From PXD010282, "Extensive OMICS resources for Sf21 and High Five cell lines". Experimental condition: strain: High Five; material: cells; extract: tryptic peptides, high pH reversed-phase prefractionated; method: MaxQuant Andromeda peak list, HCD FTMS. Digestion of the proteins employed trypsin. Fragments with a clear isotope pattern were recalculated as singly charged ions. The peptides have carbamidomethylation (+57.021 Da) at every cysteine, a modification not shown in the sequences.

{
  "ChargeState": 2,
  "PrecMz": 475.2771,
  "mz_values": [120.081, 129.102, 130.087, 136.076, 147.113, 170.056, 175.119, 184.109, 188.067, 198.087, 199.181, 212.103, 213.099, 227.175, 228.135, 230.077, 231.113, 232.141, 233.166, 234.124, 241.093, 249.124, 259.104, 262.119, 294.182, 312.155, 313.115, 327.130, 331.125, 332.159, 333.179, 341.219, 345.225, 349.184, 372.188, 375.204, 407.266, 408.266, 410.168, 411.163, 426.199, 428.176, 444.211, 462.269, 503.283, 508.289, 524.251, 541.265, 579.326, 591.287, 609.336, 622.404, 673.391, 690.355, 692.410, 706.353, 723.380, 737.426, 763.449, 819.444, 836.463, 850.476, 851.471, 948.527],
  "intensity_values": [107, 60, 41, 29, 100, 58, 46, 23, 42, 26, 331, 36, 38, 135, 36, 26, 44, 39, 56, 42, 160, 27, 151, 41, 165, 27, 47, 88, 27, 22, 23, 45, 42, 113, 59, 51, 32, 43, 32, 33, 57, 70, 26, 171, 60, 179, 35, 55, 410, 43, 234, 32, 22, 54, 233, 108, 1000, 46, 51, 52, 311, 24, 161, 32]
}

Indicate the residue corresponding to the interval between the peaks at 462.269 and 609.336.
The gap comes to 147.067. The residue that fits is phenylalanine (F), residue mass 147.068.

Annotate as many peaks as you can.
120.081 is imm. F, 175.119 is y1, 199.181 is a2, 227.175 is b2, 228.135 is internal LN, 234.124 is internal NF-CO, 262.119 is internal NF, 332.159 is y3-NH3, 341.219 is b3, 349.184 is y3, 375.204 is internal LNF, 462.269 is y4, 609.336 is y5, 706.353 is y6-NH3, 723.380 is y6, 819.444 is y7-NH3, 836.463 is y7

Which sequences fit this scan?
1. ILNFLSSR (prob. 99%)